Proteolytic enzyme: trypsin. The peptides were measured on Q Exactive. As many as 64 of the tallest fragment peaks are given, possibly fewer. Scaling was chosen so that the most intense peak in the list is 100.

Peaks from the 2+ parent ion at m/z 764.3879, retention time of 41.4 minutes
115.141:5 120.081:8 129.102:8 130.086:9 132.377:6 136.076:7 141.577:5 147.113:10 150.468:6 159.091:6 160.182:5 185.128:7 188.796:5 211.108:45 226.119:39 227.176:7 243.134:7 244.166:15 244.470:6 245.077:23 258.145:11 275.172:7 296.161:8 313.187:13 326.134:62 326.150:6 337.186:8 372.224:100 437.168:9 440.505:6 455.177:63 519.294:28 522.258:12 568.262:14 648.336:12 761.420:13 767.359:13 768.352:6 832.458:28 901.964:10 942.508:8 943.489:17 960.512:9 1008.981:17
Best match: IN[Ammonia-loss]DEIQALEFPQK, more likely than not, 75%
Neutral mass: 1526.761 Da
Fragment ions: 120.081 immonium F, 129.102 y1-18, 130.086 y1-17, 147.113 y1, 185.128 internal AL, 211.108 b2, 226.119 internal PQ, 243.134 internal EI, 245.077 internal DE, 258.145 y2-17, 275.172 y2, 313.187 internal IQA, 326.134 b3, 372.224 y3, 437.168 b4-18, 455.177 b4, 519.294 y4, 568.262 b5, 648.336 y5, 761.420 y6, 767.359 b7, 832.458 y7, 942.508 y8-18, 943.489 y8-17, 960.512 y8